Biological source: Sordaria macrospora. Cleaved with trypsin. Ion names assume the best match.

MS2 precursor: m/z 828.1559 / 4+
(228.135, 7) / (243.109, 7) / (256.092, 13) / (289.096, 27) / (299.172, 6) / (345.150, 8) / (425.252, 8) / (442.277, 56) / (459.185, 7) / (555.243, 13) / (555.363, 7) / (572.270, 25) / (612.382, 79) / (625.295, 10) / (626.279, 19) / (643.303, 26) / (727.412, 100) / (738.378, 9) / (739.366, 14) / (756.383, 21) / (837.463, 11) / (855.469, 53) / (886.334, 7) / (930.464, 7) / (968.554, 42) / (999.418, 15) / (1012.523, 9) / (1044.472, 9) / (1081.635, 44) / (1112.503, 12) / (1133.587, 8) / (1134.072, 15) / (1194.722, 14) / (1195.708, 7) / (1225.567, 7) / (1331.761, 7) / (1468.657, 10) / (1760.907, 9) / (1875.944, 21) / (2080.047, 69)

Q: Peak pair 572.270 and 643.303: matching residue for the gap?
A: The step is 71.033; alanine (A) has residue mass 71.037 and matches it.

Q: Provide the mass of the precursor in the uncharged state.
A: Using (m/z − 1.00728) × 4, the mass is 3308.594 Da.

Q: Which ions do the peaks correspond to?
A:
ion	m/z
y7	727.412
y6	612.382
y19	2080.047
y4	442.277
y8	855.469
y10	1081.635
y9	968.554
internal C[Carbamidomethyl]Q	289.096
b7	643.303
b6	572.270
b8	756.383
y17	1875.944
b7-NH3	626.279
b8-NH3	739.366
y11	1194.722
b6-NH3	555.243
b3-H2O	256.092
b7-H2O	625.295
b8-H2O	738.378
y16	1760.907
b10	1044.472
y20^2	1133.587
y4-NH3	425.252
y5	555.363
b5	459.185
y12	1331.761
internal NL	228.135
internal GAN	243.109
internal ANL	299.172

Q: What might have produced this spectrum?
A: DTGANLAIC[Carbamidomethyl]QWGFDDEANHLLLQN[Deamidated]GLPAVR [0.99]